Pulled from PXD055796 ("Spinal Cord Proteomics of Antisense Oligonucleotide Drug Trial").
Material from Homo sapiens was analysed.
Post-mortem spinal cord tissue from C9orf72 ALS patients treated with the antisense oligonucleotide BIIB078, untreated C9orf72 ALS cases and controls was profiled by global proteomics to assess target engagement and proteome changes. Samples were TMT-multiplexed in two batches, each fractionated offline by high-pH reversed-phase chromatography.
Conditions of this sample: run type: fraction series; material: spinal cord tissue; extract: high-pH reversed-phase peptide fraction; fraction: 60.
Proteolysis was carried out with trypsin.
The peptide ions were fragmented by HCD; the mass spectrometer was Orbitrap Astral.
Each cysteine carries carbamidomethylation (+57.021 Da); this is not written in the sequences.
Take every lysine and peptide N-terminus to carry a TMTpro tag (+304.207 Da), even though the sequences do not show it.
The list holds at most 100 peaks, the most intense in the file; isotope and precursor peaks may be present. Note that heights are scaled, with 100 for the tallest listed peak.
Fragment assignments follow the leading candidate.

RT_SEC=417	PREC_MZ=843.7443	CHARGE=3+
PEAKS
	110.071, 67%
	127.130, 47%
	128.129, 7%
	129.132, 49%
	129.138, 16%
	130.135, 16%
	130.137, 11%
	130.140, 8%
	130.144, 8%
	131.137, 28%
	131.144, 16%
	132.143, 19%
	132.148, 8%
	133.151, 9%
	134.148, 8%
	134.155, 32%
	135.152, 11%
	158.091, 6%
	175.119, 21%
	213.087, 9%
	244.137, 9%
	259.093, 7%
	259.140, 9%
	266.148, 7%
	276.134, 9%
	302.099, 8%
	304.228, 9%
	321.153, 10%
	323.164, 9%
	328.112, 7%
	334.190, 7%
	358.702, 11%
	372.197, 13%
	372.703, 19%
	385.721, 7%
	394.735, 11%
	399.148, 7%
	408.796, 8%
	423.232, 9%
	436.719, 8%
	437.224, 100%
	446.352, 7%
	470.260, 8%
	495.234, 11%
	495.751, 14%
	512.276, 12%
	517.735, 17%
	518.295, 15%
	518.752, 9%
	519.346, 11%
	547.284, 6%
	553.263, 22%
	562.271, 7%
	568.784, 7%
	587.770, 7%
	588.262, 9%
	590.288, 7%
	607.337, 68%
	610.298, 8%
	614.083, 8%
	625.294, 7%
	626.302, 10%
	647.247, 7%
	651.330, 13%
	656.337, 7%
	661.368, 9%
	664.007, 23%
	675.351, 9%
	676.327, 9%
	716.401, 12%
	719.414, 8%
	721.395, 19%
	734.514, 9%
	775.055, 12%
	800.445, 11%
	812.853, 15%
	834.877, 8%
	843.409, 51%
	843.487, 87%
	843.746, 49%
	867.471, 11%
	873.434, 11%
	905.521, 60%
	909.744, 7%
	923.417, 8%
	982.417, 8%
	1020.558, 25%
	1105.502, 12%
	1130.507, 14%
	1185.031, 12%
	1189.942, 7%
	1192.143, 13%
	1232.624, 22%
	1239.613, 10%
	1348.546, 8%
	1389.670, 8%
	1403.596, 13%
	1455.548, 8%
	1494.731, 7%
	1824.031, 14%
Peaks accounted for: 175.119 -> y1; 721.395 -> y6; 905.521 -> y8; 1020.558 -> y9; 1232.624 -> y11; 607.337 -> b4; 372.703 -> b5 2+; 873.434 -> b6; 437.224 -> b6 2+; 518.752 -> b7 2+; 562.271 -> b8 2+; 812.853 -> b13 2+; 158.091 -> y1-NH3; 651.330 -> y12-H2O 2+; 1389.670 -> y13-NH3; 518.295 -> b3-H2O; 1105.502 -> b8-H2O; 553.263 -> b8-H2O 2+; 843.746 -> parent 3+; 213.087 -> int PD; 276.134 -> int FQ; 302.099 -> int DDA; 328.112 -> int PDD; 399.148 -> int PDDA; 110.071 -> immonium H; 127.130 -> reporter; 128.129 -> reporter; 129.132 -> reporter; 129.138 -> reporter; 130.135 -> reporter; 130.137 -> reporter; 130.140 -> reporter; 130.144 -> reporter; 131.137 -> reporter; 131.144 -> reporter; 132.143 -> reporter; 132.148 -> reporter; 133.151 -> reporter; 134.148 -> reporter; 134.155 -> reporter; 135.152 -> reporter
Proposed sequence: SGSAHEYSSSPDDAIFQSLAR, almost certain
Elemental formula: C102[13C]7H166N28[15N]2O39
Cleavages seen: 10 of 20
Measured neutral mass: 2528.211 Da
Residues the ladder does not order: S1-A4, P11-D12, A14-I15, F16-A20